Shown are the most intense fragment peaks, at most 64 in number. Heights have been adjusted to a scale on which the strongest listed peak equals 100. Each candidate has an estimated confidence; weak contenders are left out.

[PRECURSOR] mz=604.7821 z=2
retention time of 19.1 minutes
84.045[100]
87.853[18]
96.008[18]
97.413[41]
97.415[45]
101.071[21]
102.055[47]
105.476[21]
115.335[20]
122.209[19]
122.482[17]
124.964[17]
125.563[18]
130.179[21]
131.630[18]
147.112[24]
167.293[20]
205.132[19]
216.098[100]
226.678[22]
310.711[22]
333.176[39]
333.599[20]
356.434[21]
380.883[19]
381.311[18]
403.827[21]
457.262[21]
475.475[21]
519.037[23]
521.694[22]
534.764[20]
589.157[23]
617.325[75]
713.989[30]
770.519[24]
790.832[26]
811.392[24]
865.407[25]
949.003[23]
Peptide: TNQTM[Oxidation]GNIGEK
Conf.: confident, 99%
PTMs: oxidation on M5 | Molecular formula: C47H81N15O20S | Calculated mass: 1207.5503 Da | Error: -0.5 ppm | Matched intensity: 38% | Backbone bonds with an ion: 5 of 10 | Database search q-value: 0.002 | Protein: Seed maturation protein PM30 (PM30, Q9XET0) | Precursor neutral mass: 1207.550 Da | Order taken from the database: T1-N2, T4-M5, G6-I8, G9-E10
Fragment annotation:
- 147.112: y(1)
- 333.176: y(3)
- 617.325: y(6)
- 865.407: y(8)
- 216.098: b(2)
- 84.045: imm E-H2O
- 101.071: imm Q
- 102.055: imm E

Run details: The sample was obtained from Glycine max. Experimental condition: material: seed (soy ingredient); extract: Tris-HCl urea DTT PVPP buffer, tryptic digest. The protease here was trypsin. Spectra were acquired by HCD fragmentation; the instrument was Q Exactive.